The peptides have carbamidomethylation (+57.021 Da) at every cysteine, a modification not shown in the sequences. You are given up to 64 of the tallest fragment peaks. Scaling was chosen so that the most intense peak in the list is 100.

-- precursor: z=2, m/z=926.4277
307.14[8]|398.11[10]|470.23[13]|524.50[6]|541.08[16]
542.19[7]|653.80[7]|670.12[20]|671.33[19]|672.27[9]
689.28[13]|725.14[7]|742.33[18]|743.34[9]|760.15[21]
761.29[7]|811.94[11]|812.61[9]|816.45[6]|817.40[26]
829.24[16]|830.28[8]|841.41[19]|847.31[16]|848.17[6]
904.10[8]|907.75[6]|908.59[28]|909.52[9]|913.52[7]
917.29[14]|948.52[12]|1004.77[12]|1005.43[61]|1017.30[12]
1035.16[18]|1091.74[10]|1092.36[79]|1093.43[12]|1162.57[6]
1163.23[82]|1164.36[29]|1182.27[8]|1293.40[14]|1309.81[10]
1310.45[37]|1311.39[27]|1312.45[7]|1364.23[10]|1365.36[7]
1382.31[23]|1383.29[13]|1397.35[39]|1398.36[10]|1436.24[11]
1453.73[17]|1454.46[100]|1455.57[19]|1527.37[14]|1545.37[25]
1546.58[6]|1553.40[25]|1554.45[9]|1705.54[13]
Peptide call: LGQVGSFASGMFEAYCK
Match confidence: 99%
Chemical formula: C82H122N20O25S2; Calculated mass: 1850.8331 Da; Protein: Vitamin B12-dependent ribonucleotide reductase (Amuc_1970, B2UNR7); Protein positions: 1006-1022; Neutral mass: 1850.841 Da; Residues whose order the peaks leave open: L1-G2
Peak identities: y2 = 307.14; b4 = 398.11; y3 = 470.23; y4 = 541.08; y5 = 670.12; b7 = 689.28; b8-H2O = 742.33; b8-H2O 13C = 743.34; b8 = 760.15; b8 13C = 761.29; y6 = 817.40; b9-H2O = 829.24; y15++ = 841.41; b9 = 847.31; b9 13C = 848.17; b10 = 904.10; parent-H2O++ = 917.29; y8 = 1005.43; b11-H2O = 1017.30; b11 = 1035.16; y9 = 1092.36; y9 13C = 1093.43; y10 = 1163.23; b12 = 1182.27; b13-H2O or y11-NH3 = 1293.40; y11 = 1310.45; b14 = 1382.31; b14 13C = 1383.29; y12 = 1397.35; y12 13C = 1398.36; y13 = 1454.46; y13 13C = 1455.57; b15-H2O = 1527.37; b15 = 1545.37; y14 = 1553.40; y14 13C = 1554.45; b16 = 1705.54

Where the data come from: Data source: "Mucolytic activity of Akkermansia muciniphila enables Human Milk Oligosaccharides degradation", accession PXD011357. Derived from Akkermansia muciniphila ATCC BAA-835. Sample details: strain: Muc T (ATCC BAA-835); material: cells; genotype: wild type; medium: basal medium with 0.5% purified mucin; time: 15 h. Digestion of the proteins employed trypsin. How were the spectra acquired? On LTQ Orbitrap, using CID. MS2 resolution: low (0.5 m/z tolerance).